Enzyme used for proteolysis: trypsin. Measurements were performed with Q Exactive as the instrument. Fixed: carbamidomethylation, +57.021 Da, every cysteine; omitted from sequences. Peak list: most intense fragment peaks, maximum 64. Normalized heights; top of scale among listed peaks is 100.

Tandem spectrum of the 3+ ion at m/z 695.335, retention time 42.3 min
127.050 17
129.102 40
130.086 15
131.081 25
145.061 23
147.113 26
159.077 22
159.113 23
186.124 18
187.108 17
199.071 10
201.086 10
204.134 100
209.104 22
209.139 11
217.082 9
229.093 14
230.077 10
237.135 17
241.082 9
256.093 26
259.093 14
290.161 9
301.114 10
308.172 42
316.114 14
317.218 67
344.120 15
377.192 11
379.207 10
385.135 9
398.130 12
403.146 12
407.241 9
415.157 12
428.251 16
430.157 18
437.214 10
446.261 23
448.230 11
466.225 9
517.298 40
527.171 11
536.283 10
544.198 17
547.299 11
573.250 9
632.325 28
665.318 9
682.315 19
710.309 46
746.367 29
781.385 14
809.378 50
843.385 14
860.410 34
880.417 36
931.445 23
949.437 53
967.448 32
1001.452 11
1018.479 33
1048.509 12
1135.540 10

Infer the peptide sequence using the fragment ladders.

Precursor (3+) at m/z 695.335: neutral mass 2082.983 Da.

For the y series, read from the C-terminus and start from water plus a proton (19.018):
y1 147.113: +128.095 = K
y2 204.134: +57.021 = G
y3 317.218: +113.084 = L/I
y4 446.261: +129.043 = E
y5 517.298: +71.037 = A
y6 632.325: +115.027 = D
y7 746.367: +114.042 = N
y8 860.410: +114.043 = N
y9 931.445: +71.035 = A
y10 1018.479: +87.034 = S
Interval from the last y ion to the full peptide (MH+): 1065.51 = an unread stretch

b series, read from the N-terminus, beginning at a proton (1.007):
b2 145.061: +144.054 = a mass that would fit G + S
b4 403.146: +258.085 = perhaps E + E
b6 573.250: +170.104 = a mass that would fit A + V, or G + L/I
b7 710.309: +137.059 = H
b8 809.378: +99.069 = V
b9 880.417: +71.039 = A
b10 967.448: +87.031 = S

Joining the ladders at b 967.448 and y 1018.479: 99.07 = V

Putting the steps together: <144.054><258.085><170.104>HVASVSANNDAELGK. This is not a full sequence. Any L could be I.

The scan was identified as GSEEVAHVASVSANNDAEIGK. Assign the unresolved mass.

144.054 = GS (calculated 144.053)
258.085 = EE (calculated 258.085)
170.104 = VA (calculated 170.106)
Its calculated mass is 2082.982 Da, and the precursor gives 2082.983.

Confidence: firm, 99%
Labelled peaks: b2-H2O (127.050); y1-H2O (129.102); y1-NH3 (130.086); internal-AS-CO (131.081); b2 (145.061); y1 (147.113); internal-AS (159.077); y3++ (159.113); y2-H2O (186.124); y2-NH3 (187.108); internal-SE-H2O (199.071); internal-AE (201.086); y2 (204.134); internal-AH (209.104); internal-HV-CO (209.139); internal-SE (217.082); internal-NN (229.093); internal-ND (230.077); internal-HV (237.135); internal-EE-H2O (241.082); b3-H2O (256.093); internal-EE (259.093); internal-NDA (301.114); internal-VAH (308.172); internal-DAE (316.114); y3 (317.218); internal-NND (344.120); internal-AHVA (379.207); b4-H2O (385.135); b4 (403.146); internal-VAHV (407.241); internal-ANND (415.157); y4-H2O (428.251); internal-NDAE (430.157); internal-EVAH (437.214); y4 (446.261); y9++ (466.225); y5 (517.298); b6 (573.250); y6 (632.325); a7 (682.315); b7 (710.309); y7 (746.367); a8 (781.385); b8 (809.378); y8-NH3 (843.385); y8 (860.410); b9 (880.417); y9 (931.445); b10-H2O (949.437); b10 (967.448); y10-NH3 (1001.452); y10 (1018.479); b11-H2O (1048.509); b12-H2O (1135.540)